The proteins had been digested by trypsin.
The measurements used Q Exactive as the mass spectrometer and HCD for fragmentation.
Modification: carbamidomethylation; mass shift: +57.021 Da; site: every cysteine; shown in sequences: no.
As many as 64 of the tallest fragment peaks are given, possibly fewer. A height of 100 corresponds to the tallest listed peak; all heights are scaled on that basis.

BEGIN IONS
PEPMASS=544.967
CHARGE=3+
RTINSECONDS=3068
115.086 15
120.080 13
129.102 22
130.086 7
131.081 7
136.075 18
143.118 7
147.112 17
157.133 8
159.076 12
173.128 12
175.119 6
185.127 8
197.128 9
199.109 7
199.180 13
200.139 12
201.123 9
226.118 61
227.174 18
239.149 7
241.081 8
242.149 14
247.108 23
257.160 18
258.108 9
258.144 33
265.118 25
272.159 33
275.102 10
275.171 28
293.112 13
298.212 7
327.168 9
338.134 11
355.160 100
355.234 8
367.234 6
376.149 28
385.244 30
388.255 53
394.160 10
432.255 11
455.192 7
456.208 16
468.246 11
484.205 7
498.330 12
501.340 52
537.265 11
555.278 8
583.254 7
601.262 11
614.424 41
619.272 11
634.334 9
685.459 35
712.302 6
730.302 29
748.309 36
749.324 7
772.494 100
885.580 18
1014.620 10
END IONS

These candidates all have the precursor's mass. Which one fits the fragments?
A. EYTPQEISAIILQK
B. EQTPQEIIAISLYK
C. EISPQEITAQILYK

A, i.e. EYTPQEISAIILQK. Compare the matched b and y ions: 13 for A, 3 for B and 2 for C.

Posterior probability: 0.99
Peak identities: 129.102 y1-H2O; 130.086 y1-NH3; 131.081 int. SA-CO; 136.075 imm(Y); 147.112 y1; 157.133 int. AI-CO; 159.076 int. SA; 173.128 int. IS-CO; 185.127 int. AI; 199.109 int. TP; 199.180 int. II-CO; 201.123 int. IS; 226.118 int. PQ; 227.174 int. II; 242.149 int. LQ; 257.160 y2-H2O; 258.108 int. QE; 258.144 y2-NH3; 265.118 a2; 272.159 int. ISA; 275.102 b2-H2O; 275.171 y2; 293.112 b2; 298.212 int. AII; 327.168 int. TPQ; 355.160 int. PQE; 355.234 int. ILQ; 376.149 b3-H2O; 385.244 int. ISAI; 388.255 y3; 394.160 b3; 456.208 int. TPQE; 468.246 int. PQEI; 501.340 y4; 555.278 int. PQEIS; 601.262 b5-H2O; 614.424 y5; 619.272 b5; 685.459 y6; 730.302 b6-H2O; 748.309 b6; 772.494 y7; 885.580 y8; 1014.620 y9